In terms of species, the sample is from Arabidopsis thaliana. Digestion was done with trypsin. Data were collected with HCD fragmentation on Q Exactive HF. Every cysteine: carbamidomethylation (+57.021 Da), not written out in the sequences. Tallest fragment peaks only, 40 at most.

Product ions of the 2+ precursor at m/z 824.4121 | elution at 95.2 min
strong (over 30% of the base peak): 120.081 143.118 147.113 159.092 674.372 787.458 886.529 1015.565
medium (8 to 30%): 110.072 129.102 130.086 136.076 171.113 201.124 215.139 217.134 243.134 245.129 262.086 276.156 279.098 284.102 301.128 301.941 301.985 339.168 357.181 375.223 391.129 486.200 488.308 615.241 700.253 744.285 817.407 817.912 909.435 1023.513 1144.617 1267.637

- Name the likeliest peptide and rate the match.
  * ELNM(ox)EEVIADIVEK (0.99)

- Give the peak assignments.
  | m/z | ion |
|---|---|
| 129.102 | y1-H2O |
| 130.086 | y1-NH3 |
| 147.113 | y1 |
| 215.139 | a2 |
| 243.134 | b2 |
| 262.086 | internal NM(ox) |
| 276.156 | y2 |
| 339.168 | b3-H2O |
| 357.181 | b3 |
| 375.223 | y3 |
| 391.129 | internal NM(ox)E |
| 486.200 | b4-H2O |
| 488.308 | y4 |
| 615.241 | b5-H2O |
| 674.372 | y6 |
| 744.285 | b6-H2O |
| 787.458 | y7 |
| 886.529 | y8 |
| 1015.565 | y9 |
| 1144.617 | y10 |

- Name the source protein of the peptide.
  Selenoprotein H (AXX17_At2g20090, A0A178VR88), residues 171 to 184; number of other genes with the same peptide: 1.

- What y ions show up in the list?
  y1, y2, y3, y4, y6, y7, y8, y9 and y10.

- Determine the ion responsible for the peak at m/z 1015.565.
  Ion: y9. m/z: 1015.565. Corresponds to the last 9 residues (EVIADIVEK), charge 1+.

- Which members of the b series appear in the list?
  b2 and b3.